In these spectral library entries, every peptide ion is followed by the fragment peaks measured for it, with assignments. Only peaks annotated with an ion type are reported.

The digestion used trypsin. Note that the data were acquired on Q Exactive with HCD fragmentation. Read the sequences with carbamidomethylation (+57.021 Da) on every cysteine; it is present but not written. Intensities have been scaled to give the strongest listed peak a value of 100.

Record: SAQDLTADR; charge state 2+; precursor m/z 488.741
74.061	19	Imm-T
84.045	44	Imm-Q-NH3
86.097	100	Imm-L/I
88.040	21	Imm-D
101.072	74	Imm-Q
131.082	59	a2
158.093	7	y1-NH3
159.077	52	b2
173.093	6	int. TA
175.120	38	y1
187.072	6	int. AD
197.129	6	int. LT-H2O
200.104	7	int. AQ
215.140	8	int. LT
244.093	19	int. QD
287.137	8	b3
290.147	12	y2
361.184	35	y3
400.700	60	y7-H2O^2
402.164	11	b4
409.705	12	y7^2
462.232	58	y4
575.317	33	y5
690.344	76	y6
801.375	17	y7-NH3
818.402	19	y7
Confidence in the match: 99%